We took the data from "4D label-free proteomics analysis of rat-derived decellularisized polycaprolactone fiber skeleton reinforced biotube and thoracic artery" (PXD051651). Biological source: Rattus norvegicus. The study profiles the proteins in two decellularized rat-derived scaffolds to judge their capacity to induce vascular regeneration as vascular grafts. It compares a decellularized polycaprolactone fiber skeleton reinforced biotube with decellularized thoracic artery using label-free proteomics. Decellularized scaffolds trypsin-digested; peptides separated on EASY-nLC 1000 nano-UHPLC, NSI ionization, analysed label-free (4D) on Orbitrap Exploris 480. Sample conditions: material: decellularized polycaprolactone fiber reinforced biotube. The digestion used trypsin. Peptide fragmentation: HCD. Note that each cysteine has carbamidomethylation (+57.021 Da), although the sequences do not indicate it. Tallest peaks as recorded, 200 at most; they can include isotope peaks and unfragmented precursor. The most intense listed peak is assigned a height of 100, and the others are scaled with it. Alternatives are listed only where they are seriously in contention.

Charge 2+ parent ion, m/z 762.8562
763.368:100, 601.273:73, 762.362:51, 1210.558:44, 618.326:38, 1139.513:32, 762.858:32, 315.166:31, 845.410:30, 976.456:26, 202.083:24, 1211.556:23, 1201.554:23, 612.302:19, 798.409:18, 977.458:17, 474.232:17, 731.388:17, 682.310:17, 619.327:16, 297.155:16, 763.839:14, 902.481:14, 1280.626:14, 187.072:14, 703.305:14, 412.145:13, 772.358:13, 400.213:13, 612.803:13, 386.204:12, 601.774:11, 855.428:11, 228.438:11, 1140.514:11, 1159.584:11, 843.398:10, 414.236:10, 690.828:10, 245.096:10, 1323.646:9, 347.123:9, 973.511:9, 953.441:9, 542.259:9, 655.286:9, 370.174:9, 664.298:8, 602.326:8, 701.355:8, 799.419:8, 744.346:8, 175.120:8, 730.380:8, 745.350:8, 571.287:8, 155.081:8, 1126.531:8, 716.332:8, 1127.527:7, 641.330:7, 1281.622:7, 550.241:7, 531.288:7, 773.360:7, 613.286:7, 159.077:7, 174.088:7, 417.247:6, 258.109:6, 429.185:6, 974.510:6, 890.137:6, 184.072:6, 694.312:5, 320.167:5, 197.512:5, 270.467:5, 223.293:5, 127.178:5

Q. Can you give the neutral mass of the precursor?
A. 1523.698 Da, where the mass equals 2 times (m/z − 1.00728).

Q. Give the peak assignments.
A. 417.247 y4; 531.288 y5; 602.326 y6; 730.380 y7; 845.410 y8; 976.456 y9; 1139.513 y10; 1210.558 y11; 1323.646 y12; 202.083 b2; 315.166 b3; 386.204 b4; 400.213 y4-NH3; 184.072 b2-H2O; 297.155 b3-H2O; 174.088 a2; 762.858 p++; 977.458 y9 13C; 1140.514 y10 13C; 1211.556 y11 13C

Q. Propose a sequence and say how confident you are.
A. NSIAYMDQANGNVK
Est. probability: 99%
Runners-up: -